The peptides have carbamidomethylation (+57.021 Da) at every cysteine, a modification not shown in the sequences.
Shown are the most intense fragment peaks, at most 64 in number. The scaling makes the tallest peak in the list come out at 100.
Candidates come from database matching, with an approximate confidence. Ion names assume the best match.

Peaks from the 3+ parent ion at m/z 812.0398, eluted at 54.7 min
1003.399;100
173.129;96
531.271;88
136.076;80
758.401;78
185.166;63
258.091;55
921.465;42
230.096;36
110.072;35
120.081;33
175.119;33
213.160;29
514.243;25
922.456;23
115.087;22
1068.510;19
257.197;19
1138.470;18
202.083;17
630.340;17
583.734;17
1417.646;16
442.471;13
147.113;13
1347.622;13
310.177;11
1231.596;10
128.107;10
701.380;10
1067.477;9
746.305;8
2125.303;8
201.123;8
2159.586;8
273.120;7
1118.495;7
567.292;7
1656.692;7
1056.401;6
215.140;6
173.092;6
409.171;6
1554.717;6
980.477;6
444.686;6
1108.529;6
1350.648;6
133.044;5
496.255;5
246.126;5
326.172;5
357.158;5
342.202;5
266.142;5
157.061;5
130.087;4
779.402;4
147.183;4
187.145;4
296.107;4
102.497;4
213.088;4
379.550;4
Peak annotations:
m/z 175.119: y_1 +R
m/z 531.271: y_4 +PCV
m/z 266.142: y_4++
m/z 630.340: y_5 +V
m/z 701.380: y_6 +A
m/z 758.401: y_7 +G
m/z 921.465: y_8 +Y
m/z 1231.596: y_10 +YF
m/z 1417.646: y_12 +AD
m/z 1554.717: y_13 +H
m/z 201.123: b_2 +SI
m/z 514.243: y_4-NH3
m/z 173.129: a_2
m/z 230.096: int PC-CO
m/z 258.091: int PC
m/z 357.158: int VPC
m/z 110.072: H immonium
m/z 120.081: F immonium
m/z 133.044: C(cam) immonium
m/z 136.076: Y immonium
Peptide: SIPCYGTTHADYFYGAVPCVR (confident)
Modified residues: only the fixed ones; Chemical formula: C109H156N28O32S2; Precursor mass error: +3.9 ppm; Observed mass: 2433.098 Da

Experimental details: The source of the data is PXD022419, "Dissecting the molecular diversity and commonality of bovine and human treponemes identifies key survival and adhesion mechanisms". Sample conditions: material: cell pellet. The protein sample was treated with trypsin for digestion. Which instrument? Q Exactive.